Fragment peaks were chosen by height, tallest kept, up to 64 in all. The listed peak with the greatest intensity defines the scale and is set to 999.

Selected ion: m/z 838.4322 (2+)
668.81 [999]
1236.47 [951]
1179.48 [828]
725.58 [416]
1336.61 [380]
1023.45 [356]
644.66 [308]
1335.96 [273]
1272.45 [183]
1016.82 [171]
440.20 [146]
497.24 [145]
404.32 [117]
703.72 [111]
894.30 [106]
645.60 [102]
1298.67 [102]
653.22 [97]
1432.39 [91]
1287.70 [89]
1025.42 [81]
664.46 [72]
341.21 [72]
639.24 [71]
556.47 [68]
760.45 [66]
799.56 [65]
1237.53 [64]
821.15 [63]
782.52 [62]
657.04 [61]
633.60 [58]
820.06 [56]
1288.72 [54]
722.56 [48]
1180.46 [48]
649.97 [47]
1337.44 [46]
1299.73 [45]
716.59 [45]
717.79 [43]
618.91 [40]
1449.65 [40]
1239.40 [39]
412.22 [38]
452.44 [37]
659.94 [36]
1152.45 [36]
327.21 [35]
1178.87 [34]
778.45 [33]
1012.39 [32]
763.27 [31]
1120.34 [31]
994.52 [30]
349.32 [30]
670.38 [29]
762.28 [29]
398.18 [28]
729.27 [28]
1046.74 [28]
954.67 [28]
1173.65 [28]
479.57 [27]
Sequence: GVLAVGPGMTEFIC(+57.02)PK
Confidence: 99%
Not ruled out: none
Calculated mass: 1674.8473 Da | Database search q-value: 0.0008 | Taxon: Oryza sativa | Order not fixed by the main ion series: G1-V2, P7-G8, T10-E11, F12-I13, P15-K16
Fragment assignments: {"404.32": "y3", "664.46": "y5", "894.30": "y7", "1025.42": "y8", "1179.48": "y10", "1236.47": "y11", "618.91": "y11^2+", "668.81": "y12^2+", "703.72": "y13^2+", "760.45": "y14^2+", "341.21": "b4", "440.20": "b5", "497.24": "b6", "782.52": "b9", "1012.39": "b11", "1272.45": "b13", "1432.39": "b14", "994.52": "b11-H2O", "412.22": "a5", "1180.46": "y10 iso1", "1237.53": "y11 iso1"}

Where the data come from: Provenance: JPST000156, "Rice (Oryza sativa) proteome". The sample originates from Oryza sativa. Sample details: material: undifferentiated cultured cells; extract: tryptic digest. The protease used was trypsin. Data acquired on LTQ Orbitrap. Fragment tolerance: 0.5 m/z.